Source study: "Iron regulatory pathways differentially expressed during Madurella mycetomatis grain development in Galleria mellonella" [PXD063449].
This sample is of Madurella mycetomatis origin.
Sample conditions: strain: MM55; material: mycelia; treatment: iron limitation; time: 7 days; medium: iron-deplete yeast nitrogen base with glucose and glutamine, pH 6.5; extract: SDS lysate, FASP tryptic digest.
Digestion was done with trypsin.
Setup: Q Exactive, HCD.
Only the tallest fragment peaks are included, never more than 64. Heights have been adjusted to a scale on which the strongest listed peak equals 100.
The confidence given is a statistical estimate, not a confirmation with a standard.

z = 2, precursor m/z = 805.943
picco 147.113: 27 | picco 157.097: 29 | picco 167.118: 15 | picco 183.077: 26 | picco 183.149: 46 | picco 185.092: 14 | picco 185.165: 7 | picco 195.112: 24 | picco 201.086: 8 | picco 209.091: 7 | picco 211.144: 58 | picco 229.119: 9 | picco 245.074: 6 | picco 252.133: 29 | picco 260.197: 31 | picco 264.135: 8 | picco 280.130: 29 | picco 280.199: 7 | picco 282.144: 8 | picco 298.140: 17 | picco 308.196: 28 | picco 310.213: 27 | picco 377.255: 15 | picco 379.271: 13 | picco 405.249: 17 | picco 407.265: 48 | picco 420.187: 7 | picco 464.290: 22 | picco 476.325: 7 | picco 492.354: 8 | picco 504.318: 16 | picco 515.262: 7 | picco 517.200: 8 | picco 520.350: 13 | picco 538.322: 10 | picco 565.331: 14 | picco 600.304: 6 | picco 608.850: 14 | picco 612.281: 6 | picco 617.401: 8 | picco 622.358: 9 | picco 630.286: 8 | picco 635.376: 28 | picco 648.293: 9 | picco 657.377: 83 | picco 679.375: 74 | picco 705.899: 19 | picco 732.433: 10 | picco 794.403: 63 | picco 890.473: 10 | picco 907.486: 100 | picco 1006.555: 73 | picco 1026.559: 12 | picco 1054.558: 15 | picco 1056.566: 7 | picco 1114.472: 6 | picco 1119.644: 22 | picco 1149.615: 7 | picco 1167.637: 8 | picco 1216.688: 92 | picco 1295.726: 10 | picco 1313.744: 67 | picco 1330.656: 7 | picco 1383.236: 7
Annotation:
  147.11 y1+ +K
  260.20 y2+ +L
  407.27 y3+ +F
  464.29 y4+ +G
  565.33 y5+ +T
  622.36 y6+ +G
  679.38 y7+ +G
  794.40 y8+ +D
  907.49 y9+ +L
  1006.56 y10+ +V
  1119.64 y11+ +I
  1216.69 y12+ +P
  608.85 y12++
  1313.74 y13+ +P
  657.38 y13++
  705.90 y14++ +P
  201.09 b2+ +[+42.0106]-AS
  298.14 b3+ +P
  1295.73 y13-H2O+
  183.08 b2-H2O+
  280.13 b3-H2O+
  157.10 int. SP-CO
  167.12 int. PP-CO
  183.15 int. PI-CO
  185.09 int. SP
  195.11 int. PP
  211.14 int. PI
  229.12 int. LD
  264.14 int. SPP-H2O
  282.14 int. SPP
  308.20 int. PPI
  310.21 int. PIV
  405.25 int. PPPI
  504.32 int. PPPIV
  520.35 int. PPIVL
  538.32 int. PIVLD
  617.40 int. PPPIVL
  635.38 int. PPIVLD
Leading candidate: [+42.0106]-ASPPPIVLDGGTGFLK [0.99]
PTMs: acetylation on the N-terminus
Formula: C75H119N17O22
Calculated mass: 1609.8716 Da
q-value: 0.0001
Protein: Actin-related protein 2 (MMYC01_207413, A0A175VXM9)
Protein's organism: Madurella mycetomatis